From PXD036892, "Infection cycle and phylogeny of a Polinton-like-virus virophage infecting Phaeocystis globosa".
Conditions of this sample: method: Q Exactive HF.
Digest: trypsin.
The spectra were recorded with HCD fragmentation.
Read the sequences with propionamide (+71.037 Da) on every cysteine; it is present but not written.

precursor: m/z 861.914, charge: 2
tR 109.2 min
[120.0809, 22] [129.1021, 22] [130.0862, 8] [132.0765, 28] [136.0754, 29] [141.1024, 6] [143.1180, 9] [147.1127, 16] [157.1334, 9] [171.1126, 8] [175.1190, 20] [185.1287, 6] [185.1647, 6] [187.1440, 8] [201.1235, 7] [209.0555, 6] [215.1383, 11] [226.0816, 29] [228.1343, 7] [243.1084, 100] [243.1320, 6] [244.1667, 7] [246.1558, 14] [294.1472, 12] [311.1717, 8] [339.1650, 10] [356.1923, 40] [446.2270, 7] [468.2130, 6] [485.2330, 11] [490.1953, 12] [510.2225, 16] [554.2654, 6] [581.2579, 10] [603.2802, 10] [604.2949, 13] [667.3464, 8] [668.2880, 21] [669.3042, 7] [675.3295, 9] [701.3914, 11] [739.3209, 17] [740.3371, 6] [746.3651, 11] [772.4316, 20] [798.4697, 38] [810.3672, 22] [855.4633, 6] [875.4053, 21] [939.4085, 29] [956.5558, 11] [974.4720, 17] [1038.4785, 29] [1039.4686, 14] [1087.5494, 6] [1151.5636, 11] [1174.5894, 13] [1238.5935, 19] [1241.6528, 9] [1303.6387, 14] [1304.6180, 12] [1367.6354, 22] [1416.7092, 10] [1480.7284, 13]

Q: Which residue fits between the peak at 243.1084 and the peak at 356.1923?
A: The difference is 113.0839, which corresponds to leucine or isoleucine (L/I), residue mass 113.0841.

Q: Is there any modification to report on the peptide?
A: Reportable modification: yes; oxidation on M15.

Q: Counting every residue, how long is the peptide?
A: The peptide is 16 residues long.

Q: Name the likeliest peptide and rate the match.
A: NQIESLVEAASASEM[Oxidation]K
ID confidence: 99%
Also possible: nothing close

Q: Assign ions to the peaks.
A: 243.1084 [b2], 356.1923 [b3], 226.0816 [b2-NH3], 939.4085 [y9], 1038.4785 [y10], 129.1021 [y1-H2O], 810.3672 [y8], 1367.6354 [y13], 668.2880 [y6], 875.4053 [y9-CH4SO], 1238.5935 [y12], 739.3209 [y7], 974.4720 [y10-CH4SO], 147.1127 [y1], 510.2225 [y4], 1303.6387 [y13-CH4SO], 1480.7284 [y14], 1174.5894 [y12-CH4SO], 604.2949 [y6-CH4SO], 294.1472 [y2], 1151.5636 [y11], 485.2330 [b4], 746.3651 [y8-CH4SO], 215.1383 [internal-IE-CO], 339.1650 [b3-NH3], 581.2579 [y5], 675.3295 [y7-CH4SO], 667.3464 [b6-H2O], 130.0862 [y1-NH3], 201.1235 [internal-SL], 446.2270 [y4-CH4SO], 243.1320 [internal-IE], 468.2130 [b4-NH3]

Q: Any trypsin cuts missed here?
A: Count: 0.

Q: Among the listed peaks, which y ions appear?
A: y1, y2, y4, y5, y6, y7, y8, y9, y10, y11, y12, y13 and y14.

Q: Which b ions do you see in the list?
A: b2, b3 and b4.

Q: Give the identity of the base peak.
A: Peak at m/z 243.1084, assigned b2: the first 2 residues (NQ), charge 1+.